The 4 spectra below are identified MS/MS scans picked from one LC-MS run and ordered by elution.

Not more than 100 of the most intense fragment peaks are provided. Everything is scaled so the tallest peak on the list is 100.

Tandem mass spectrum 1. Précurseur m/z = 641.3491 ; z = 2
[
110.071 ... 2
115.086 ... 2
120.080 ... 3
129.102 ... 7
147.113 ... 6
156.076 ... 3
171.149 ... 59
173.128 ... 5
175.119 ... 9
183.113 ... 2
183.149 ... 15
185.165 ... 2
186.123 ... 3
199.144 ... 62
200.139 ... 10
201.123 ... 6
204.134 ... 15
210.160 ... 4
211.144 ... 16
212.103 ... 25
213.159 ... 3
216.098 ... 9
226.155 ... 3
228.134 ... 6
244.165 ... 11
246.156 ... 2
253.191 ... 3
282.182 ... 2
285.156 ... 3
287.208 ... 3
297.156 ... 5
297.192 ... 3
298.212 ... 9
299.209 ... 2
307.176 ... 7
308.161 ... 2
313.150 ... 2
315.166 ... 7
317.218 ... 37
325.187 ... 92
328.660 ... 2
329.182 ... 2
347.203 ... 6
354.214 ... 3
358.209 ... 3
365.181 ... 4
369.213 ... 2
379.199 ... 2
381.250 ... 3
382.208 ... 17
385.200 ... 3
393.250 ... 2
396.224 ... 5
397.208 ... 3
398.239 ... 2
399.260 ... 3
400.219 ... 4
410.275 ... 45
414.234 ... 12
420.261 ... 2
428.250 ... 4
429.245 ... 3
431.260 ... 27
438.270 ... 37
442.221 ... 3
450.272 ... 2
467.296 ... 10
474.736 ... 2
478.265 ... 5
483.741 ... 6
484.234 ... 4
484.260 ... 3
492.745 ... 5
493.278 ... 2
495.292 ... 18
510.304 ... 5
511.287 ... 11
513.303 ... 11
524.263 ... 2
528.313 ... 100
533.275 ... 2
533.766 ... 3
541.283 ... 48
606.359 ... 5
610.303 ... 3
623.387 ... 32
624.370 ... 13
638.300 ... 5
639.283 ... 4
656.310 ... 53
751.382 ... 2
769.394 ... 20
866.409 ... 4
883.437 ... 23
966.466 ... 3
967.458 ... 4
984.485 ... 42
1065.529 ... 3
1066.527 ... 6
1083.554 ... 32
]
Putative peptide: VVVTNLN(+0.98)GHTAR (0.99)
Mods: deamidation on N7
Calculated monoisotopic mass: 1280.6837 Da
Residues the ladder does not order: none
Ions assigned:
  110.071 imm(H)
  171.149 a2
  173.128 VT-CO internal
  175.119 y1
  183.113 VT-H2O internal
  199.144 b2
  200.139 NL-CO internal
  201.123 VT internal
  216.098 TN internal
  228.134 NL internal
  246.156 y2
  297.156 VTN-H2O internal
  298.212 b3
  315.166 VTN internal
  328.660 y6^2
  329.182 TNL internal
  347.203 y3
  381.250 b4-H2O
  385.200 y7^2
  399.260 b4
  414.234 VVTN internal
  428.250 VTNL internal
  442.221 y8^2
  483.741 y9-H2O^2
  484.234 y9-NH3^2
  484.260 y4
  492.745 y9^2
  495.292 b5-H2O
  513.303 b5
  533.275 y10-H2O^2
  533.766 y10-NH3^2
  541.283 y5
  638.300 y6-H2O
  639.283 y6-NH3
  656.310 y6
  751.382 y7-H2O
  769.394 y7
  866.409 y8-NH3
  883.437 y8
  966.466 y9-H2O
  967.458 y9-NH3
  984.485 y9
  1066.527 y10-NH3
  1083.554 y10

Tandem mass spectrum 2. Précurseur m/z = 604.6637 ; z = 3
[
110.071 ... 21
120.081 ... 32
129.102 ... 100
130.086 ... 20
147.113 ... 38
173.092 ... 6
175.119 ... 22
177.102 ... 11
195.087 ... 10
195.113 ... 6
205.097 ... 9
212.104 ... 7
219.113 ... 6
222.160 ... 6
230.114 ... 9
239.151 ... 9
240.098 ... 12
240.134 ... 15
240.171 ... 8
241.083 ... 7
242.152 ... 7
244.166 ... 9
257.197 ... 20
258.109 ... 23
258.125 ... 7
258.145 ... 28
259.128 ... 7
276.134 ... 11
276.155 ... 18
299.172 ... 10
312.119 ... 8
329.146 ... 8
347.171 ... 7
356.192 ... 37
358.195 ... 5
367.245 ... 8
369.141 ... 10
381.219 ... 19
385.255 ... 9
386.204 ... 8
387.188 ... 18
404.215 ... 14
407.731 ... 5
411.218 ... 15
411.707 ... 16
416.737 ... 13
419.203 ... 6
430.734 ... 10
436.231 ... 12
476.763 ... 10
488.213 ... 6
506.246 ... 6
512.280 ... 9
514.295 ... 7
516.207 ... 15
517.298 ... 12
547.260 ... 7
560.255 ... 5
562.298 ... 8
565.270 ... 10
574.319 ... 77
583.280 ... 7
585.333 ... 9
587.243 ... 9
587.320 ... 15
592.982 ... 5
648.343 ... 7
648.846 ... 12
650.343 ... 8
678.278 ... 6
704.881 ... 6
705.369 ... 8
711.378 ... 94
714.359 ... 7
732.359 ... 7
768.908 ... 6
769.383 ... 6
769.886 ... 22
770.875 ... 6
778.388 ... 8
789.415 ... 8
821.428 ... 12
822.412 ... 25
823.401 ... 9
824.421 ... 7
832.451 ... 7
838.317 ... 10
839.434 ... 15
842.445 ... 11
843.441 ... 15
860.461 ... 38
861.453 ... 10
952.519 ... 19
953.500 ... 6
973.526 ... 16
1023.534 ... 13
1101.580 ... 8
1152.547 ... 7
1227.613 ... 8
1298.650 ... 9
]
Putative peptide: KKQEAGFALQHGLQEK (0.99)
Mods: none
Calculated monoisotopic mass: 1810.9690 Da
Residues the ladder does not order: G6-F7
Ions assigned:
  110.071 imm(H)
  120.081 imm(F)
  129.102 b2^2
  130.086 y1-NH3
  147.113 y1
  177.102 GF-CO internal
  195.087 HG internal
  205.097 GF internal
  219.113 FA internal
  230.114 QE-CO internal
  240.098 QE-H2O internal
  240.171 b2-NH3
  242.152 LQ internal
  257.197 b2
  258.109 QE internal
  258.145 y2-H2O
  259.128 y2-NH3
  276.134 AGF internal
  276.155 y2
  299.172 GLQ internal
  329.146 QEA internal
  347.171 AGFA internal
  356.192 y6^2
  367.245 b3-H2O
  385.255 b3
  386.204 y3-H2O
  387.188 y3-NH3
  404.215 y3
  411.218 y7-H2O^2
  411.707 y7-NH3^2
  430.734 b8^2
  436.231 LQHG internal
  476.763 y8^2
  512.280 y9^2
  514.295 b4
  517.298 y4
  574.319 y5
  585.333 b5
  648.343 b12^2
  704.881 b13^2
  705.369 y13-H2O^2
  711.378 y6
  714.359 y13^2
  768.908 b14^2
  769.383 y14-H2O^2
  769.886 y14-NH3^2
  778.388 y14^2
  789.415 b7
  821.428 y7-H2O
  822.412 y7-NH3
  824.421 b15-H2O^2
  839.434 y7
  842.445 y15^2
  843.441 b8-NH3
  860.461 b8
  952.519 y8

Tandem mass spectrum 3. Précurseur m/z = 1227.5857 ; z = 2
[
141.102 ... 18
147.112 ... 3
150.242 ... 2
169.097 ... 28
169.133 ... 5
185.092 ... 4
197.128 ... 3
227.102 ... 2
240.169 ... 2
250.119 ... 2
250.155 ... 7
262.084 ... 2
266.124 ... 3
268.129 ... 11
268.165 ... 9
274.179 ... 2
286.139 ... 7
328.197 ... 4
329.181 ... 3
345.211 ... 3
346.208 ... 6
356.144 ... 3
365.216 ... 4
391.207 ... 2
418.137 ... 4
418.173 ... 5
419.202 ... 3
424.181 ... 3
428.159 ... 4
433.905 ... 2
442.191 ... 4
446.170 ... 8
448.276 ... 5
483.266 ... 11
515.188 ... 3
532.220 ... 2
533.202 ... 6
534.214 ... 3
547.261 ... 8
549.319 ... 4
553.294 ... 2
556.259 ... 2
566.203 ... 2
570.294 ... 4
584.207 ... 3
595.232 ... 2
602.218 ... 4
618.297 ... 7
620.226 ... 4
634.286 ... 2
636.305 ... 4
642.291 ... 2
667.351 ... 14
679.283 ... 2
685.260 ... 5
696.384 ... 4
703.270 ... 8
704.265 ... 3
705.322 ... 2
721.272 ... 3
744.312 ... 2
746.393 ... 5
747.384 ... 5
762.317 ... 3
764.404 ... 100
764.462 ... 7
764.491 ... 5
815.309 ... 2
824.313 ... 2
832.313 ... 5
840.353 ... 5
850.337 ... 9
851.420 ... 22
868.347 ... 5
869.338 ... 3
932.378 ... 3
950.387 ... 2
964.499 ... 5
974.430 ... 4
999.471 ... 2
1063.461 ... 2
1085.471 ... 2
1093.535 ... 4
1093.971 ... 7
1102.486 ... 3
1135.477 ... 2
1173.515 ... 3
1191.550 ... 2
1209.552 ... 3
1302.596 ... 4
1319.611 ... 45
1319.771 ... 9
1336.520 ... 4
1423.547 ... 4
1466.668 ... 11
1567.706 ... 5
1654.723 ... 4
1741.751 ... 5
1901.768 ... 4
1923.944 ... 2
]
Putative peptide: APVPSTC(+57.02)SSTFPEELSPPSHQAK (0.99)
Mods: carbamidomethylation on C7
Calculated monoisotopic mass: 2453.1533 Da
Residues the ladder does not order: A1-P2, S5-T6, C7-S16, Q21-A22
Ions assigned:
  141.102 a2
  147.112 y1
  169.097 b2
  240.169 a3
  250.155 b3-H2O
  268.129 PST-H2O internal
  268.165 b3
  286.139 PST internal
  328.197 y3-H2O
  329.181 y3-NH3
  346.208 y3
  356.144 PEE internal
  365.216 b4
  419.202 PPSH internal
  446.170 PSTC(+57.02) internal
  483.266 y4
  533.202 PSTC(+57.02)S internal
  547.261 PPSHQ internal
  553.294 b6
  556.259 PEELS internal
  570.294 y5
  618.297 PPSHQA internal
  642.291 PVPSTC(+57.02) internal
  667.351 y6
  746.393 y7-H2O
  747.384 y7-NH3
  764.404 y7

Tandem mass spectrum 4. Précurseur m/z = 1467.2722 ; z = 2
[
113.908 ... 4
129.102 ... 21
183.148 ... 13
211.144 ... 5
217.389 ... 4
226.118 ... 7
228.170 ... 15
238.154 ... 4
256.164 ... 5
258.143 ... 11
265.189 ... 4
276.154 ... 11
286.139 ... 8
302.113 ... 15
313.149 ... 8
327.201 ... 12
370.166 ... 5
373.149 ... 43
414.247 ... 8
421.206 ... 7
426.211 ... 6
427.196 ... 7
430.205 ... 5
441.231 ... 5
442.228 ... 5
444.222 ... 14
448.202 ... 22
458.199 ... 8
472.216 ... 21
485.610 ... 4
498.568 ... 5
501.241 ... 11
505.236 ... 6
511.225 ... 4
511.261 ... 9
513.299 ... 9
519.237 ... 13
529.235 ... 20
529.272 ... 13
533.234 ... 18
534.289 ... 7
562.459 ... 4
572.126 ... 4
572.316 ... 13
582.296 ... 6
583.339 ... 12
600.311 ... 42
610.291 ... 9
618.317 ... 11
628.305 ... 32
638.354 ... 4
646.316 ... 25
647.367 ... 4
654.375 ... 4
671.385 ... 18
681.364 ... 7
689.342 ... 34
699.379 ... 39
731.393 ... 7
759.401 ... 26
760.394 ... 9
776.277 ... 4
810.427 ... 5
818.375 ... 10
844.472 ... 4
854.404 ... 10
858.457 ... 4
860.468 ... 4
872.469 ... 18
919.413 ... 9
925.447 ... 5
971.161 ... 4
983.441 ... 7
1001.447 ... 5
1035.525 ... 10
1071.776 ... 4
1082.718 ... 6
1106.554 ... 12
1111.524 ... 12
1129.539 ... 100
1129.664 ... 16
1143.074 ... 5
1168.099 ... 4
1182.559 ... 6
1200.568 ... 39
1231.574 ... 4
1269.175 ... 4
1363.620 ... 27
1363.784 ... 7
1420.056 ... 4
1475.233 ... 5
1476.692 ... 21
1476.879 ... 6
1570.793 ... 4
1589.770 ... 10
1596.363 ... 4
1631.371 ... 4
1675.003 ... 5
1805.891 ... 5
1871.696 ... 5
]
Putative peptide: VKWDAVPGASGYLILYAPLTEGLAGDEK (0.90)
Mods: none
Calculated monoisotopic mass: 2932.5222 Da
Residues the ladder does not order: V1-K2, P7-E21, G22-L23, G25-D26, E27-K28
Ions assigned:
  129.102 y1-H2O
  211.144 b2-NH3
  226.118 PGA internal
  228.170 b2
  258.143 y2-H2O
  276.154 y2
  286.139 DAV internal
  313.149 PGAS internal
  373.149 WDA internal
  414.247 b3
  421.206 SGYL internal
  430.205 KWD internal
  441.231 PLTE internal
  448.202 y4
  472.216 WDAV internal
  501.241 KWDA internal
  511.261 b4-H2O
  519.237 y5
  529.272 b4
  533.234 PGASGY internal
  572.316 a5
  582.296 b5-H2O
  600.311 b5
  671.385 a6
  681.364 b6-H2O
  689.342 y7
  699.379 b6
  858.457 b16-H2O^2

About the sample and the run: Organism(s): Homo sapiens. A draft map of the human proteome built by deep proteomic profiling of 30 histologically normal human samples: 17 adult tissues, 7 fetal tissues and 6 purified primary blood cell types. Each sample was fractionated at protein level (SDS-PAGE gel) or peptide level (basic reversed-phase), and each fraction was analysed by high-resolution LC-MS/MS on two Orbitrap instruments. The sample: clinical group: histologically normal; time: adult; material: ovary; extract: basic reversed-phase peptide fractionation; method: basic reversed-phase fractionation, LTQ Orbitrap Elite; fraction: 06. Proteolysis: trypsin. Spectra were acquired by HCD fragmentation.